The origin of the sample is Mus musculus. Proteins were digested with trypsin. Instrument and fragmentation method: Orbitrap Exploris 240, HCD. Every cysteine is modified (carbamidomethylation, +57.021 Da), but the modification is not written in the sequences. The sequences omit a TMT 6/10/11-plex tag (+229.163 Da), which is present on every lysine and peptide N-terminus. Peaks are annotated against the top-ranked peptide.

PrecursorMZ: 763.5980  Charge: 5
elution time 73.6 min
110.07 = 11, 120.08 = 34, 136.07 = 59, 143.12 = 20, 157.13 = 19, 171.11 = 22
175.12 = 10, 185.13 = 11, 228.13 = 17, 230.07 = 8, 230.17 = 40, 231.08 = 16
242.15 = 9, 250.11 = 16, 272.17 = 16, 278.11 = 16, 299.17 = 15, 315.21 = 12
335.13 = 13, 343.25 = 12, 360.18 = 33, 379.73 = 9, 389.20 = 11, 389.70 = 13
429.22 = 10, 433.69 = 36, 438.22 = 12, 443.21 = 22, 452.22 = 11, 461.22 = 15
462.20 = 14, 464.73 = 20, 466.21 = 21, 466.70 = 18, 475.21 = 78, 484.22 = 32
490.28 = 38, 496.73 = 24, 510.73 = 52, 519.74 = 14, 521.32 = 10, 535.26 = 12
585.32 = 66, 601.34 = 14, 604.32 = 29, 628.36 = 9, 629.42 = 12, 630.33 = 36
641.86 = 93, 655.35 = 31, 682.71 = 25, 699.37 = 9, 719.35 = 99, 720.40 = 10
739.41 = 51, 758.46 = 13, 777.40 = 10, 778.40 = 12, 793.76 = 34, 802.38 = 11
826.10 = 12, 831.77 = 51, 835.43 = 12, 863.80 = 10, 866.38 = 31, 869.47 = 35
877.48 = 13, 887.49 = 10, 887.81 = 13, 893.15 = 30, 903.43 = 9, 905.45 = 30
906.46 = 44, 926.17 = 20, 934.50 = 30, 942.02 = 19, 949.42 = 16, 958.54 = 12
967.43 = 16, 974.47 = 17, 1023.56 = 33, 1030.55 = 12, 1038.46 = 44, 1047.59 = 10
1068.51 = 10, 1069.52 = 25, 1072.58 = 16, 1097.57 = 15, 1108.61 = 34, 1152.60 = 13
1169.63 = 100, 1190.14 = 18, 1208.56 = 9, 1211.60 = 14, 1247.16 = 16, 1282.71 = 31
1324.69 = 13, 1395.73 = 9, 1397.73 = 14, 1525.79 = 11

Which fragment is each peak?
immonium Y = 136.07, internal AV-CO = 143.12, internal AL-CO = 157.13, internal AV = 171.11, y1 = 175.12, internal AL = 185.13, internal LN = 228.13, internal ND = 230.07, whole tag = 230.17, internal AVA = 242.15, internal NY-CO = 250.11, y2 = 272.17, internal NY = 278.11, internal ALN = 299.17, y3++ = 315.21, internal NYG = 335.13, b1 = 343.25, y4++ = 379.73, b2 = 490.28, internal YK = 521.32, y8++ = 585.32, internal KQD = 601.34, b3 = 604.32, y12+++ = 628.36, y3 = 629.42, y9++ = 641.86, b4-CH4SO = 655.35, y13+++ = 682.71, y10++ = 699.37, b4 = 719.35, y14+++ = 720.40, y15+++ = 739.41, y4 = 758.46, y16+++ = 793.76, b5-CH4SO = 802.38, y17+++ = 831.77, b5 = 866.38, y18+++ = 869.47, y19+++ = 893.15, b6-CH4SO = 903.43, y20+++ = 926.17, y12++ = 942.02, b6-H2O = 949.42, y6 = 958.54, b6 = 967.43, b7-CH4SO = 974.47, y13++ = 1023.56, b7 = 1038.46, y7 = 1072.58, y15++ = 1108.61, y8-NH3 = 1152.60, y8 = 1169.63, y16++ = 1190.14, b9 = 1208.56, y17++ = 1247.16, y9 = 1282.71, y10 = 1397.73, y11 = 1525.79

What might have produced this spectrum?
LM(ox)NDM(ox)TAVALNYGIYKQDLPNAEEKPR - confident, 99%

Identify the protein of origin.
Heat shock protein 105 kDa (Hsph1, Q61699), residues 170 to 196.

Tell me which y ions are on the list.
y1, y2, y3, y4, y6, y7, y8, y9, y10, y11, y12, y13, y14, y15, y16, y17, y18, y19 and y20.

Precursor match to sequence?
The calculated m/z equals 763.6083; accordingly, the error equals -13.4 ppm.

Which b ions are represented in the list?
b1, b2, b3, b4, b5, b6, b7 and b9.